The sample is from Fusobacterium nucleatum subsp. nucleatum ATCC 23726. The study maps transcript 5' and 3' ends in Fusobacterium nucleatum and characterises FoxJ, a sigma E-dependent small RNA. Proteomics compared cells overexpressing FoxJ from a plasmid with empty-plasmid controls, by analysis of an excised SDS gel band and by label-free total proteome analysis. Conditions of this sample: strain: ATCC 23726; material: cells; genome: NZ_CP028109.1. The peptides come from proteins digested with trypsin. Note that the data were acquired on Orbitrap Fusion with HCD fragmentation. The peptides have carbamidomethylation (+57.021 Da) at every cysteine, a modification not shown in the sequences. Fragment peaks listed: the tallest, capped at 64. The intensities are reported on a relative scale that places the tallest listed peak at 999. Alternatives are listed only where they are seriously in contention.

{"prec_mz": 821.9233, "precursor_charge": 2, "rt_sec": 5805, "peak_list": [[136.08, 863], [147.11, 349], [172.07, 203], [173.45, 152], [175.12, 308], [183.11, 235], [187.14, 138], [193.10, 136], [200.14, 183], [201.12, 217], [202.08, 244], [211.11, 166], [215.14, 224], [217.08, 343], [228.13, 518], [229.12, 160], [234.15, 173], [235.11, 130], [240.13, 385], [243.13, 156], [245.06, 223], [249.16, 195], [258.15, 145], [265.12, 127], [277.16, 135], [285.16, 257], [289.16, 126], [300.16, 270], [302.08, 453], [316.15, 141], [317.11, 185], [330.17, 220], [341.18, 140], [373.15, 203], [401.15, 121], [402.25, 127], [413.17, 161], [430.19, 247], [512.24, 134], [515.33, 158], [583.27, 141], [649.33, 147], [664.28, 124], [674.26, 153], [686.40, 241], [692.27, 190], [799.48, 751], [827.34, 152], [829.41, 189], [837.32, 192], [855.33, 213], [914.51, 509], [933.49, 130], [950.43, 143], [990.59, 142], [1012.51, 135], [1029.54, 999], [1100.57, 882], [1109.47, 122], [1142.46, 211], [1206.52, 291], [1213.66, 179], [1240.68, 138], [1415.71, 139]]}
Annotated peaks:
- y1 +R, 175.12
- y2 +N, 289.16
- y3 +L, 402.25
- y4 +L, 515.33
- y6 +GN, 686.40
- y7 +L, 799.48
- y8 +D, 914.51
- y9 +N(+0.98), 1029.54
- y10 +A, 1100.57
- y11 +L, 1213.66
- y13 +SD, 1415.71
- b2 +LN, 228.13
- b4 +SD, 430.19
- y9-NH3, 1012.51
- b2-NH3, 211.11
- b4-NH3, 413.17
- b8-NH3, 827.34
- a2, 200.14
- int LGN, 285.16
- int DLA, 300.16
- int SDL, 316.15
- int NSD, 317.11
Peptide: LNSDLAN(+0.98)DLGNLLNR
Certainty: 0.99
Alternative assignments: none in contention
Elemental formula: C68H115N21O26 | Theoretical neutral mass: 1641.8322 Da | Source protein: Methionine--tRNA ligase (metG, Q8RE57) | Observed mass: 1641.832 Da | Order taken from the database: L1-N2, S3-D4, G10-N11